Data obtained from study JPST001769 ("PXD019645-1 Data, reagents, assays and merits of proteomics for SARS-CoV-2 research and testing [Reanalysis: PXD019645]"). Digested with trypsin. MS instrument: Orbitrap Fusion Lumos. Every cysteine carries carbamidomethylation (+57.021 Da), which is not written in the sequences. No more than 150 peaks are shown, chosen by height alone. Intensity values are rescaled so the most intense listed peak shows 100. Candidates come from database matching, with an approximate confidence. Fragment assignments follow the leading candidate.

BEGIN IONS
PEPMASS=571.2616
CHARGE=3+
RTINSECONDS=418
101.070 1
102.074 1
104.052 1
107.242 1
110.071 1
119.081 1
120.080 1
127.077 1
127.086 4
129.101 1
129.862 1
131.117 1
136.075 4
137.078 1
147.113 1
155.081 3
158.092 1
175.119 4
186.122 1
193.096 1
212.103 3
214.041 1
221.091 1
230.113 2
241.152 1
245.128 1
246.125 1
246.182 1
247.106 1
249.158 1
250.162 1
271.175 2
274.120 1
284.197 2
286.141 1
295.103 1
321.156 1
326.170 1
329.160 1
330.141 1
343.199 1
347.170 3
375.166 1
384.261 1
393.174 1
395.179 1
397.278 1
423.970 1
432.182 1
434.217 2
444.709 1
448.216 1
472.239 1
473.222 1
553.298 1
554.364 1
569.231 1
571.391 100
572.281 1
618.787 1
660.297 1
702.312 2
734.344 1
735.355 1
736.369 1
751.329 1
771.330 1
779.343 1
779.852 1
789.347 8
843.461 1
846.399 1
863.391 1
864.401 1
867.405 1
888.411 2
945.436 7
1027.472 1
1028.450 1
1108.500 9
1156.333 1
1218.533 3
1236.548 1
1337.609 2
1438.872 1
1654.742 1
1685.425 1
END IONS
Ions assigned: 175.119 y1, 434.217 y3, 286.141 y4²⁺, 702.312 y5, 789.347 y6, 395.179 y6²⁺, 888.411 y7, 444.709 y7²⁺, 945.436 y8, 473.222 y8²⁺, 1108.500 y9, 1236.548 y10, 618.787 y10²⁺, 1337.609 y11, 779.343 y13²⁺, 1654.742 y14, 155.081 b2, 212.103 b3, 375.166 b4, 158.092 y1-NH3, 771.330 y6-H2O, 1218.533 y10-H2O, 660.297 y11-H2O²⁺, 127.086 a2, 347.170 a4, 193.096 int(GY-CO), 221.091 int(GY), 230.113 int(TQ), 393.174 int(YTQ), 448.216 int(QYGV), 101.070 imm(Q), 104.052 imm(M), 110.071 imm(H), 136.075 imm(Y), 137.078 imm(Y) iso1
Possible peptides: {"GPGYTQYGVSMHCVR": 0.99}
Calculated monoisotopic mass: 1710.7606 Da | Matched intensity: 35% | Cleavages seen: 13 of 14 | Observed mass: 1710.763 Da